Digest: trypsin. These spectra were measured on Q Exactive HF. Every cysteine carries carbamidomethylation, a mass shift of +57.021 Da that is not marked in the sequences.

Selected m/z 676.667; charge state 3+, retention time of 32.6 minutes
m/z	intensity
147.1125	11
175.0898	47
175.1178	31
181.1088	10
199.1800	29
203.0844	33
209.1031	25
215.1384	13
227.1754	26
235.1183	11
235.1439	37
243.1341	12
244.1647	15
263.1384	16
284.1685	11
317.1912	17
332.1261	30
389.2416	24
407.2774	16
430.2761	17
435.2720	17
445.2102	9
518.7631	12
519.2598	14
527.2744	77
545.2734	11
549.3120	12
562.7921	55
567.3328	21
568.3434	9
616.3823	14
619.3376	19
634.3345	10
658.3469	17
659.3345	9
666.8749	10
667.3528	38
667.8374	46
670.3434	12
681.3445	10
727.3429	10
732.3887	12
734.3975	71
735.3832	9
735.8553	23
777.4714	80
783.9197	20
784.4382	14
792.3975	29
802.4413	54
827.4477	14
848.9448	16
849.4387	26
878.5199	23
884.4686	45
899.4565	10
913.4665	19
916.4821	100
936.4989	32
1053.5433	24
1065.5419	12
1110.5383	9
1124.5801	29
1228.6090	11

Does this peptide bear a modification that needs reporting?
No.

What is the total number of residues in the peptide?
It contains 17 residues.

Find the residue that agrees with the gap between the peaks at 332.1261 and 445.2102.
The residue mass of leucine or isoleucine (L/I) is 113.0841, which matches the gap of 113.0841.

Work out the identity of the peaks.
147.11 is y1 | 936.50 is y8 | 1065.54 is y9 | 1228.61 is y10 | 735.86 is y12²⁺ | 792.40 is y13²⁺ | 848.94 is y14²⁺ | 913.47 is y15²⁺ | 203.08 is b2 | 332.13 is b3 | 445.21 is b4 | 727.34 is y12-NH3²⁺ | 175.09 is a2

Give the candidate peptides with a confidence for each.
AMEIINQYEPNKHNAQK [90%]
Likely co-fragmented peptide: LLAHNGEINTLR [z=2] - 175.12 is y1 | 227.18 is b2 | 435.27 is b4 | 549.31 is b5 | 802.44 is y7 | 916.48 is y8 | 1053.54 is y9 | 1124.58 is y10